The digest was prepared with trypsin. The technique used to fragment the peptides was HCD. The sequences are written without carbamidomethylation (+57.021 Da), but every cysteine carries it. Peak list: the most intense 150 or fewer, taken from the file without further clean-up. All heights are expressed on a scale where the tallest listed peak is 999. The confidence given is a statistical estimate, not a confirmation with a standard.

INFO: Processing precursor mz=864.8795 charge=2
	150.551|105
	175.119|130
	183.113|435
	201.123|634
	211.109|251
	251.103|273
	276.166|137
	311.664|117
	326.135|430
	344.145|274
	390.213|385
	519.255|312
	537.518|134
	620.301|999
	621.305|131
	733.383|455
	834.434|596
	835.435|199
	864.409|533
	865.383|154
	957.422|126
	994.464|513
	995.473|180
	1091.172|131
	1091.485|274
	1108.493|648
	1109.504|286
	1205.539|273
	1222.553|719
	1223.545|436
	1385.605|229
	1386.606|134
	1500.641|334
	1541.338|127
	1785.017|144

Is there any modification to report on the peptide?
None to report.

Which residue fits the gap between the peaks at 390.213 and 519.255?
The distance between the peaks is 129.042, which fits the residue mass of glutamate (E), 129.043.

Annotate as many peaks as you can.
m/z 175.119: y1 +R
m/z 276.166: y2 +T
m/z 390.213: y3 +N
m/z 519.255: y4 +E
m/z 620.301: y5 +T
m/z 733.383: y6 +I
m/z 834.434: y7 +T
m/z 994.464: y8 +C
m/z 1108.493: y9 +N
m/z 1222.553: y10 +N
m/z 1385.605: y11 +Y
m/z 1500.641: y12 +D
m/z 344.145: b3 +EVD
m/z 1091.485: y9-NH3
m/z 1205.539: y10-NH3
m/z 211.109: b2-H2O
m/z 326.135: b3-H2O
m/z 201.123: a2
m/z 621.305: y5 M+1
m/z 835.435: y7 M+1
m/z 995.473: y8 M+1
m/z 1109.504: y9 M+1
m/z 1386.606: y11 M+1

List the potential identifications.
EVDYNNCTITENTR
P(correct): 99%

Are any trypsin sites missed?
No missed cleavages.

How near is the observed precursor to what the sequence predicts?
By calculation the m/z is 864.8783, which means an error of +1.4 ppm.

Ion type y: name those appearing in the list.
y1, y2, y3, y4, y5, y6, y7, y8, y9, y10, y11 and y12.